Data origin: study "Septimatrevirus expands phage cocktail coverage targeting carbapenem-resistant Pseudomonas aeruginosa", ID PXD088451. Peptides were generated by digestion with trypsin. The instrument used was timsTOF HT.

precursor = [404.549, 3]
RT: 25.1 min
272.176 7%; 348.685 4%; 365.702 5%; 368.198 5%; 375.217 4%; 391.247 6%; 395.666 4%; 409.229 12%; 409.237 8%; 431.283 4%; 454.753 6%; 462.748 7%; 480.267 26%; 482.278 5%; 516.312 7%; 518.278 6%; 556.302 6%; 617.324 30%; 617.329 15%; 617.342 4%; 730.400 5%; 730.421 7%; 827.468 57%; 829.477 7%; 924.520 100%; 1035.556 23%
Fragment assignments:
m/z 272.176: y2
m/z 365.702: y6^2+
m/z 409.229: y3
m/z 480.267: y4
m/z 518.278: y9-H2O^2+
m/z 556.302: internal PLHAH
m/z 617.329: y5
m/z 730.421: y6
m/z 827.468: y7
m/z 924.520: y8
m/z 1035.556: y9-H2O
Rank 1: GTEPPLHAHPR
Est. probability: 0.99
Formula: C53H82N18O15 | Matched intensity: 71% | Cleavages seen: 7 of 10 | Precursor neutral mass: 1210.625 Da